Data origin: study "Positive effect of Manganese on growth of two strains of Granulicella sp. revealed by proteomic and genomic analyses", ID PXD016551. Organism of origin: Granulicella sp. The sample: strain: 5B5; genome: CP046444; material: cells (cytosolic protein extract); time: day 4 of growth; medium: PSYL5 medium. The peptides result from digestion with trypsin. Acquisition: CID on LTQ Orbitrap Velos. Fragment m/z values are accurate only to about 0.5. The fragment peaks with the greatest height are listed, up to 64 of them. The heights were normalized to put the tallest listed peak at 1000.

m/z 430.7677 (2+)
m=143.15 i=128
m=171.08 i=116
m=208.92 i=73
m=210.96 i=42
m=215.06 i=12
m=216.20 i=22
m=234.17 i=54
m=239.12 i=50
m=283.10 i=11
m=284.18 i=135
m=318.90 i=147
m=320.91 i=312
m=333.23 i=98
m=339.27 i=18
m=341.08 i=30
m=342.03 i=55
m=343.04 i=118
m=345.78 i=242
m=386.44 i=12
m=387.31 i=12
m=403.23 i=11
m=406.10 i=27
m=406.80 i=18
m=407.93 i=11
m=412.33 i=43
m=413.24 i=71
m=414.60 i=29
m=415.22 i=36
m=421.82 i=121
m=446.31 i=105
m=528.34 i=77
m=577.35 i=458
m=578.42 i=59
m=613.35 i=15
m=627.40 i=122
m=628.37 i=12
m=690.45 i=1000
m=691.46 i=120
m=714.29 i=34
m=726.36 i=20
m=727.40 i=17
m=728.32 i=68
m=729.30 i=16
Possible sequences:
* GLLMLVSK	almost certain, 99%
Modifications: none | Precursor error: +0.9 ppm | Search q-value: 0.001 | Neutral mass: 859.521 Da | Residues the ladder does not order: G1-L2
Interpreted peaks:
m=143.15 i=128 a2
m=171.08 i=116 b2
m=208.92 i=73 n/a
m=210.96 i=42 n/a
m=215.06 i=12 n/a
m=216.20 i=22 y2-18
m=234.17 i=54 y2
m=239.12 i=50 n/a
m=283.10 i=11 n/a
m=284.18 i=135 b3
m=318.90 i=147 n/a
m=320.91 i=312 n/a
m=333.23 i=98 y3
m=339.27 i=18 n/a
m=341.08 i=30 n/a
m=342.03 i=55 n/a
m=343.04 i=118 n/a
m=345.78 i=242 y6(2+)
m=386.44 i=12 n/a
m=387.31 i=12 n/a
m=403.23 i=11 n/a
m=406.10 i=27 n/a
m=406.80 i=18 n/a
m=407.93 i=11 n/a
m=412.33 i=43 n/a
m=413.24 i=71 n/a
m=414.60 i=29 n/a
m=415.22 i=36 b4
m=421.82 i=121 prec-18(2+)
m=446.31 i=105 y4
m=528.34 i=77 b5
m=577.35 i=458 y5
m=578.42 i=59 y5 M+1
m=613.35 i=15 n/a
m=627.40 i=122 b6
m=628.37 i=12 b6 M+1
m=690.45 i=1000 y6
m=691.46 i=120 y6 M+1
m=714.29 i=34 b7
m=726.36 i=20 n/a
m=727.40 i=17 n/a
m=728.32 i=68 n/a
m=729.30 i=16 n/a